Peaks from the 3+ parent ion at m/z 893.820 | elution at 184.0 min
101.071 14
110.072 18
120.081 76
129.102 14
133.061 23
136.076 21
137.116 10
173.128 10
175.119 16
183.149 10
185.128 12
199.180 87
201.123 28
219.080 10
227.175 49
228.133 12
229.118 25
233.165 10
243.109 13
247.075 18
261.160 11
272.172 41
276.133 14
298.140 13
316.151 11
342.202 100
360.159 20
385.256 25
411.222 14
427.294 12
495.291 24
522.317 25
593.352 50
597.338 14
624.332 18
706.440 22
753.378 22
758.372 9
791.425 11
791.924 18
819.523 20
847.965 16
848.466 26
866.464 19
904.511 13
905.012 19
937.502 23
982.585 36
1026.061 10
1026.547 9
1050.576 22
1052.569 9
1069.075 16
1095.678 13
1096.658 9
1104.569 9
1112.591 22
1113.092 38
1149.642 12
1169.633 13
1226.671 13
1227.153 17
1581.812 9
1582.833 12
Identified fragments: 175.119 [y1] | 272.172 [y2] | 385.256 [y3] | 522.317 [y4] | 593.352 [y5] | 706.440 [y6] | 819.523 [y7] | 982.585 [y8] | 1095.678 [y9] | 1582.833 [y13] | 791.924 [y13++] | 848.466 [y14++] | 905.012 [y15++] | 1026.061 [y17++] | 1113.092 [y19++] | 1169.633 [y20++] | 1227.153 [y21++] | 227.175 [b2] | 342.202 [b3] | 1104.569 [y19-NH3++] | 199.180 [a2] | 173.128 [internal LS-CO] | 185.128 [internal IA] | 201.123 [internal LS] | 229.118 [internal LD] | 243.109 [internal NQ] | 298.140 [internal DLS-H2O] | 316.151 [internal DLS] | 101.071 [imm(Q)] | 110.072 [imm(H)] | 136.076 [imm(Y)]
Best match: LLDLSSNQLIDEN(+0.98)QLYLIAHLPR, probability 40%; else LLDLSSNQLIDENQ(+0.98)LYLIAHLPR, probability 30%; else LLDLSSN(+0.98)QLIDENQLYLIAHLPR, probability 15%; else LLDLSSNQ(+0.98)LIDENQLYLIAHLPR, probability 10%
From protein: Tubulin-specific chaperone E (TBCE, Q15813) | Measured neutral mass: 2678.438 Da

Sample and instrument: organism=Homo sapiens. The proteins underwent trypsin digestion. Peptide fragmentation: HCD.